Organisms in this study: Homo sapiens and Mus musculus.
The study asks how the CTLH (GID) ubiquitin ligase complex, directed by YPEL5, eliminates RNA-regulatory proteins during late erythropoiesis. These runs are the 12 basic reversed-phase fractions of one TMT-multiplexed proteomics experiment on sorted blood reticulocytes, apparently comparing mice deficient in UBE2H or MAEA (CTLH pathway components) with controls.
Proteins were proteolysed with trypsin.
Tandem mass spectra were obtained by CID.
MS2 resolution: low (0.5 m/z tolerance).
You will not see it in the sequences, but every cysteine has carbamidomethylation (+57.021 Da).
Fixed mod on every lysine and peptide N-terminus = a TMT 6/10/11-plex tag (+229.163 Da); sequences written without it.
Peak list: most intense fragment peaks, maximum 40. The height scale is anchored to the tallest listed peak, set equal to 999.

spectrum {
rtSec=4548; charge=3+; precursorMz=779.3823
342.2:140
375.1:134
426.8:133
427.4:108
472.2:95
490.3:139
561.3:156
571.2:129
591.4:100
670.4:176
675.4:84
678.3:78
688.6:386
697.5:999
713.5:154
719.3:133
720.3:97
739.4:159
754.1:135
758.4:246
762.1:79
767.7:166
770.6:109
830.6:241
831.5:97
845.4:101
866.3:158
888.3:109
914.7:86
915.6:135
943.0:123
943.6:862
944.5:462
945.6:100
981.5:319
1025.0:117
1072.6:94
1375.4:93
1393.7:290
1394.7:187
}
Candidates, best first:
#1 LDIVCIPDEADM(ox)GTADSLR (prob. 99%)
Molecular formula: C94[13C]4H163N24[15N]O36S2
Theoretical neutral mass: 2335.1239 Da
Mass error: +0.5 ppm
Bonds covered: 12 of 18
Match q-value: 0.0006
Protein: Translation initiation factor eIF2B subunit gamma (Eif2b3, B1AUN2)
Protein positions: 73-91
Organism: Mus musculus
Neutral mass: 2335.125 Da
Residues the ladder does not order: L1-I3, P7-D8, E9-A10, G13-T14, L18-R19
Peak identities: 375.1 y3; 472.2 y4-H2O or b6++; 490.3 y4; 561.3 y5; 571.2 b3; 591.4 y11++; 670.4 b4; 678.3 b10++; 688.6 y13-H2O++ or y13-NH3++; 697.5 y13++; 719.3 y7; 754.1 y14++; 830.6 b5; 831.5 b5 iso1; 866.3 y8; 888.3 b14++; 943.6 b6; 944.5 b6 iso1; 981.5 b16++ or y9; 1025.0 b17++; 1072.6 b18-H2O++; 1393.7 y13; 1394.7 y13 iso1